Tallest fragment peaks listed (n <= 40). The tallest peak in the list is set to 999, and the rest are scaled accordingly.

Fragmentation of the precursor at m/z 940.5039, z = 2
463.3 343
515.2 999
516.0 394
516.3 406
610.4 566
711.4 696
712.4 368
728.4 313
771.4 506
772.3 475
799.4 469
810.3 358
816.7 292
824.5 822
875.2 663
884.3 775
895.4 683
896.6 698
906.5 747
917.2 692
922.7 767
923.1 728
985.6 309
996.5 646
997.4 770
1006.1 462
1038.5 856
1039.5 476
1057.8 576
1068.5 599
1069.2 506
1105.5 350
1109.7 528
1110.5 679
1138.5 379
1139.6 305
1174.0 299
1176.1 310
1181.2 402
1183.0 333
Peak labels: 463.3 = y4, 610.4 = y5, 711.4 = y6, 712.4 = y6 isotope, 771.4 = b7, 824.5 = y7, 895.4 = y8, 985.6 = b9, 996.5 = y9, 1038.5 = b10-H2O, 1039.5 = b10-H2O isotope, 1109.7 = y10
Candidate: (+26.02)-SLSTQEVITALTFTTNK
Conf.: 35%
Next best: anything else (65%)
Measured neutral mass: 1878.993 Da

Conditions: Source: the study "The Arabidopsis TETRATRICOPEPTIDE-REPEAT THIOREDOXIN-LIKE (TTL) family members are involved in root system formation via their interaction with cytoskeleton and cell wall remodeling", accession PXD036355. The biological material was derived from Arabidopsis thaliana. Sample details: material: seedlings (2-week-old); extract: anti-GFP immunoprecipitate. The proteins were cleaved with trypsin. Acquisition was done on Orbitrap Fusion. MS2 resolution: low (0.5 m/z tolerance).